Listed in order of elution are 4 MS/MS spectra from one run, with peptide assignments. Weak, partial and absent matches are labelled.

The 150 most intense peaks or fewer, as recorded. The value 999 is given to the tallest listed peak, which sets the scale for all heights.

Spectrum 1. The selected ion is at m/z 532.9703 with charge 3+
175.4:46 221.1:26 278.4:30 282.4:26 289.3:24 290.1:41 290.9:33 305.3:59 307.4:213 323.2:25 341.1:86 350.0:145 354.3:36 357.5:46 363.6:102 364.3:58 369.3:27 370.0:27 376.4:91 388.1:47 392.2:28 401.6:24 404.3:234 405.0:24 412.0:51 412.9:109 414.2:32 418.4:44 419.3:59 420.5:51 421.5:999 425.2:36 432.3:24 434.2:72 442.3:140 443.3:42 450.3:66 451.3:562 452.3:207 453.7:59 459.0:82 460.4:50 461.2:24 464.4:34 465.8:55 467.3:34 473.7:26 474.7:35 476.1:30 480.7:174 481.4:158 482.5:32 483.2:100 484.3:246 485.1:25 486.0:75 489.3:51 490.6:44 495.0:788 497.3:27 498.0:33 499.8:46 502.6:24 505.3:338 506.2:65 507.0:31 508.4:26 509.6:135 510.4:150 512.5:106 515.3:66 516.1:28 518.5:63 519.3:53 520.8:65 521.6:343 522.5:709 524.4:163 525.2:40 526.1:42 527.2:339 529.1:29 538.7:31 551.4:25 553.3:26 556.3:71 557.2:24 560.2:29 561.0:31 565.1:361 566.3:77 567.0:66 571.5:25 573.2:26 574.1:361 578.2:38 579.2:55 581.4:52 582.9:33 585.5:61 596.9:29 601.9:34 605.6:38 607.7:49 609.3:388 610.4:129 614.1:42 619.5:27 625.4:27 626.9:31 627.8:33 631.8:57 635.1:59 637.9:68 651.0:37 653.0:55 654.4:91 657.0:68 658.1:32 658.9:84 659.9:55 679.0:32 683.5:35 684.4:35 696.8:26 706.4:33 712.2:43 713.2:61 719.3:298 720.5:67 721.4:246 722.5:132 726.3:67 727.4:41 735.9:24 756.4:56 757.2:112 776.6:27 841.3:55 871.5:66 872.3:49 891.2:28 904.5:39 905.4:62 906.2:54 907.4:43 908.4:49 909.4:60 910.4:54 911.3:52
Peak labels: b3^2 (307.4); b4^2 (363.6); b5^2 (421.5); b1 (442.3); b1 isotope (443.3); y1 (451.3); y1 isotope (452.3); b6^2 (495.0); y2-17 (505.3); y2-17 isotope (506.2); y7^2 (521.6); y2 (522.5); prec-18^3 (527.2); b2 (556.3); b2 isotope (557.2); b8-18^2 (565.1); b8^2 (574.1); y3 (609.3); y3 isotope (610.4); y5 (871.5)
First choice: (+304.21)-HNGLDFSAK(+304.21)
How sure: 99%
Alternatives: nothing close
Backbone bonds with an ion: 8 of 8
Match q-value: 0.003

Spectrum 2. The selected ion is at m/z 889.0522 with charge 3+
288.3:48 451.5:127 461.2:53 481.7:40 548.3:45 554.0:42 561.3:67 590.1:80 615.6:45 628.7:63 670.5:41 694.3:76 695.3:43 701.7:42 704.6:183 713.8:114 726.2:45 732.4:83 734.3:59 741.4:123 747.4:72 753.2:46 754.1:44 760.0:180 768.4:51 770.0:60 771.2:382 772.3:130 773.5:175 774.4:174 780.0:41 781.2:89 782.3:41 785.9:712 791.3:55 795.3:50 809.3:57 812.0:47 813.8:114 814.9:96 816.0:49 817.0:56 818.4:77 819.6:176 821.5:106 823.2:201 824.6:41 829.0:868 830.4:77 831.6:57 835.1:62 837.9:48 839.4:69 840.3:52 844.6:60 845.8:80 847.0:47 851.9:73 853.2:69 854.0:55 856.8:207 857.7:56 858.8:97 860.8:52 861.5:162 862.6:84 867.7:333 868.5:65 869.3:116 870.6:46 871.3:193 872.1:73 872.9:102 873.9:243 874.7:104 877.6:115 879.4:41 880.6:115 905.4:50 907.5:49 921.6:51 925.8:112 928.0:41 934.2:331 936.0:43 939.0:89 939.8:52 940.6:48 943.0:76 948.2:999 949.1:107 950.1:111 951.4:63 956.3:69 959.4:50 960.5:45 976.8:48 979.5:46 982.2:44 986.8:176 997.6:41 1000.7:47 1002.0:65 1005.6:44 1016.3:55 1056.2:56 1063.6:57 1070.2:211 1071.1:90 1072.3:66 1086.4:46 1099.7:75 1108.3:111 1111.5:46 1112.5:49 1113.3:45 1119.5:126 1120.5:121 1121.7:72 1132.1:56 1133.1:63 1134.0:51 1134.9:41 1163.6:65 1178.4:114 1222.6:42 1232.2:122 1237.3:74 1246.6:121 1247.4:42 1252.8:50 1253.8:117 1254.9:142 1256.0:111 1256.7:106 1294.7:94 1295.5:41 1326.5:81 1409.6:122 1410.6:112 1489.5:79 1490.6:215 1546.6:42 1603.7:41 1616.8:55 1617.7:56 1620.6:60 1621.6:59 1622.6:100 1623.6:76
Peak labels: b15^3 (713.8); y6 (771.2); y6 isotope (772.3); b17^3 (785.9); b18^3 (829.0); b5 (869.3); b13-18^2 (939.0); b13^2 (948.2); b15^2 (1070.2); y9 (1119.5); b17^2 (1178.4); b8 (1294.7); b8 isotope (1295.5); b9 (1409.6); b9 isotope (1410.6); b10 (1546.6)
First choice: (+304.21)-YNTAS(+27.99)YFDDHPNHPFTDEY
How sure: 60%
Alternatives: (+304.21)-YNT(+27.99)ASYFDDHPNHPFTDEY (confidence 25%)

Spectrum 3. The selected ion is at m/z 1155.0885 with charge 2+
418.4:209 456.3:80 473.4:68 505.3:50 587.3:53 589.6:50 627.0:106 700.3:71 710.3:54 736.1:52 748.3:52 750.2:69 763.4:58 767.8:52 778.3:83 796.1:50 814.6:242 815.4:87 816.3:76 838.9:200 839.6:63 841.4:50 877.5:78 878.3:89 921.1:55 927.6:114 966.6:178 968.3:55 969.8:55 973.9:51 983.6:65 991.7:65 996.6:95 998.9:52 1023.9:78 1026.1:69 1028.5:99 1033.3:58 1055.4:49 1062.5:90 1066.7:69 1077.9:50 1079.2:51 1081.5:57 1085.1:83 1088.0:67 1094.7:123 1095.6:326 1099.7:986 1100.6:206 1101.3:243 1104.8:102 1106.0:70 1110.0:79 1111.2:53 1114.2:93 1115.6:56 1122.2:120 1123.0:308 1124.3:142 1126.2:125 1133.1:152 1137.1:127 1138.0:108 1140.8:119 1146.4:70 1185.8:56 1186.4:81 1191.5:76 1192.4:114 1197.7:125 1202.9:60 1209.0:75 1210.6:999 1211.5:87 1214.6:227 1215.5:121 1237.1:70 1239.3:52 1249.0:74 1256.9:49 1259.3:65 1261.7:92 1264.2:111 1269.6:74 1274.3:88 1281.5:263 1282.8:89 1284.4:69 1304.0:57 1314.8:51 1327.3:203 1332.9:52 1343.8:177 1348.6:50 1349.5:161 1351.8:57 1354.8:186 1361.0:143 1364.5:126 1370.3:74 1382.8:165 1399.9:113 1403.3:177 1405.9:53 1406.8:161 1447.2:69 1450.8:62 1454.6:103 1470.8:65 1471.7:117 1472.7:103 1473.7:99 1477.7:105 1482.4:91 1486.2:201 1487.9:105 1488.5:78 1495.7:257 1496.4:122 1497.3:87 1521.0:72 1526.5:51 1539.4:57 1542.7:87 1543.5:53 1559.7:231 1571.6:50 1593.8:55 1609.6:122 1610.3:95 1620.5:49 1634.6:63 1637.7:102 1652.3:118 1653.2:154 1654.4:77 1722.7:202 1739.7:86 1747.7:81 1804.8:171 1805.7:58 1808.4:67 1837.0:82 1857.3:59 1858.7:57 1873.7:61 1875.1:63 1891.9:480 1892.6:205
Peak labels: b1 (418.4); y4-17 (456.3); y4 (473.4); b2 (505.3); y5 (587.3); y6 (700.3); y7 (814.6); y8 (927.6); b7 (966.6); y9 (1028.5); b8 (1095.6); y10 (1099.7); y10 isotope (1100.6); y11-17 (1197.7); b9 (1210.6); b9 isotope (1211.5); y11 (1214.6); y11 isotope (1215.5); b10 (1281.5); y12 (1343.8); b11-18 (1364.5); b11 (1382.8); b12-18 (1477.7); b12 (1495.7); y14-17 (1542.7); y14 (1559.7); y16 (1747.7); y17 (1804.8); y17 isotope (1805.7); b15 (1837.0); y18 (1891.9)
First choice: (+304.21)-LSGGMSEEDATLNLNAINR
How sure: 99%
Alternatives: nothing close
Backbone bonds with an ion: 13 of 18
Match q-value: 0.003

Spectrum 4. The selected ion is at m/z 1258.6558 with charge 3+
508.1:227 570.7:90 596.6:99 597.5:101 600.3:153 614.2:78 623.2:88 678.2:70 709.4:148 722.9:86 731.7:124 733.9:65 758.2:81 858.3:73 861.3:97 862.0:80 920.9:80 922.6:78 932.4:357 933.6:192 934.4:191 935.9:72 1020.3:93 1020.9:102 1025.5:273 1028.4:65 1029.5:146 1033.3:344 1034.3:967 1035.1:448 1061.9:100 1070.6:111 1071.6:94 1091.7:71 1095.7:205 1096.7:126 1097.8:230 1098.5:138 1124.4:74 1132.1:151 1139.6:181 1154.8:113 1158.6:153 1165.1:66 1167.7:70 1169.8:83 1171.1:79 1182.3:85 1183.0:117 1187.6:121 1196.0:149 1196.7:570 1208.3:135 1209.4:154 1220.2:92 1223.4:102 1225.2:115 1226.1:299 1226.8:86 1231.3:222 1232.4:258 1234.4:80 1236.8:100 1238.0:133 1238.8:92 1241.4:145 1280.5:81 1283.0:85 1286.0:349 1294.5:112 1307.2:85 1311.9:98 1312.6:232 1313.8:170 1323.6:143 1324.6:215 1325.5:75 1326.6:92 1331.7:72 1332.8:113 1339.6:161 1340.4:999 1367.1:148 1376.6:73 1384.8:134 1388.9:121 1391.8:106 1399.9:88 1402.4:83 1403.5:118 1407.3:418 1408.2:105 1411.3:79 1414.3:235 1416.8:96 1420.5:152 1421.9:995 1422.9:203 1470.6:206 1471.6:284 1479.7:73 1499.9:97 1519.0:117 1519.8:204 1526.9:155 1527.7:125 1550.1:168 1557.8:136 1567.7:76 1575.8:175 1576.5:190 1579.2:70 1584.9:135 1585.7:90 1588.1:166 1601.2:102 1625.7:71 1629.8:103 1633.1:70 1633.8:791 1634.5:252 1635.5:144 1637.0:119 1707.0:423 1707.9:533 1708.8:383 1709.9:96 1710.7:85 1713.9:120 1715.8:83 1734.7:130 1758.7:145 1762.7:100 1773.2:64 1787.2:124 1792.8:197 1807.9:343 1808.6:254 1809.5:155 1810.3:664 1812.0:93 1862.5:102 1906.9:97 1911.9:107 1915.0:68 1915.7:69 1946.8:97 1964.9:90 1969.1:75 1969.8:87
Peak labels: y2 (508.1); b3 (600.3); y3 (623.2); y6 (932.4); y6 isotope (933.6); b7-17 (1028.4); b12^2 (1033.3); y7 (1095.7); y7 isotope (1096.7); y16^2 (1225.2); b16^2 (1231.3); y17^2 (1283.0); b9 (1323.6); y19^2 (1399.9); b10 (1470.6); b23^2 (1633.1); b11 (1633.8); y13 (1707.0); y13 isotope (1707.9)
First choice: (+304.21)-GTHMENAYDFYK(+304.21)PNLASEYPLVDGK(+304.21) picked at isotope +2
How sure: 55%
Alternatives: (+304.21)-GTHMENAYDFYK(+304.21)PN(+0.98)LASEYPLVDGK(+304.21) picked at isotope +1 (confidence 35%); (+304.21)-GTHMEN(+0.98)AYDFYK(+304.21)PNLASEYPLVDGK(+304.21) picked at isotope +1 (confidence 5%)

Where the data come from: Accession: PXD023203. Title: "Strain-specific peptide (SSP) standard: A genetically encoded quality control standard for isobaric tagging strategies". Sample origin: Mus musculus. Experimental condition: material: liver; mixed channels: liver from 8 mouse strains (129S1/SvImJ, A/J, C57BL/6J, CAST/EiJ, NOD/ShiLtJ, NZO/HlLtJ, PWK/PhJ, WSB/EiJ). Proteins were subjected to digestion with trypsin. These are CID spectra acquired on Orbitrap Eclipse. Expect fragment mass errors of up to 0.5 m/z.